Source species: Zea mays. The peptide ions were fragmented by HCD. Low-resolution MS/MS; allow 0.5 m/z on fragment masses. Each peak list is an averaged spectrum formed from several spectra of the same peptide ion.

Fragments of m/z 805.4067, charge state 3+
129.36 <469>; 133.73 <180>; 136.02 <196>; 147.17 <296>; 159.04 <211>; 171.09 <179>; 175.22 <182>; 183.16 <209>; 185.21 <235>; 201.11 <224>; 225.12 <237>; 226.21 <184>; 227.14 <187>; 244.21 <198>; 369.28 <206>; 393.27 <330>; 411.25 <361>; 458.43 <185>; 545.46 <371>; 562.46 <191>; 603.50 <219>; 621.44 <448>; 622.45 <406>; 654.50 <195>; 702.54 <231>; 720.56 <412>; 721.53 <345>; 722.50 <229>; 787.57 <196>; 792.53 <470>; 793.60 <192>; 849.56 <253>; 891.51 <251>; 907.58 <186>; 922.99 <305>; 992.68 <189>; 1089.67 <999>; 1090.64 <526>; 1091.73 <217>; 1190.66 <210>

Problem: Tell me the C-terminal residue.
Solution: K, lysine.

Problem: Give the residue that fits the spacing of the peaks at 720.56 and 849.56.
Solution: It works out to 129.00, which fits glutamate (E) (residue mass 129.04).

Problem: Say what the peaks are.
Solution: 1089.67 (y10); 1090.64 (y10 isotope); 792.53 (y7); 621.44 (b6); 720.56 (b7); 622.45 (y5); 545.46 (y10 2+); 411.25 (b4); 393.27 (b4-H2O); 147.17 (y1); 849.56 (b8); 891.51 (y8); 225.12 (b2); 702.54 (b7-H2O); 603.50 (b6-H2O); 1190.66 (y11); 654.50 (b12-H2O 2+); 793.60 (y7 isotope); 562.46 (b10 2+); 992.68 (y9)

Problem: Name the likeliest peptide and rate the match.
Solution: {"HSSVPLVENC[Carbamidomethyl]TTPTVAVC[Carbamidomethyl]TTLK": 0.99}